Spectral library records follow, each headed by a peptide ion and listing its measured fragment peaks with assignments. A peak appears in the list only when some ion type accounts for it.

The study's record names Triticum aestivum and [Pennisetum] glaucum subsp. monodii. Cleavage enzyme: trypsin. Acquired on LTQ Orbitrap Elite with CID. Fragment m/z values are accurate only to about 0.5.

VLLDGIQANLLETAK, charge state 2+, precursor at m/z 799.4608
319.3 12% y3
441.4 9% b4
448.3 17% y4
470.4 9% a5
480.4 8% b5-H2O
498.4 12% b5
561.5 20% y5
562.4 10% y5 isotope
583.5 10% a6
593.5 8% b6-H2O
611.4 14% b6
674.4 14% y6
693.4 50% y13 2+
739.5 19% b7
740.6 11% b7 isotope
770.5 9% y7-H2O
771.4 12% y7-NH3
859.6 74% y8
860.5 28% y8 isotope
987.6 100% y9
988.6 48% y9 isotope
1037.6 10% b10
1157.7 18% y11
1158.8 11% y11 isotope
1272.7 33% y12
1273.8 19% y12 isotope
1385.8 13% y13
Match probability: 0.99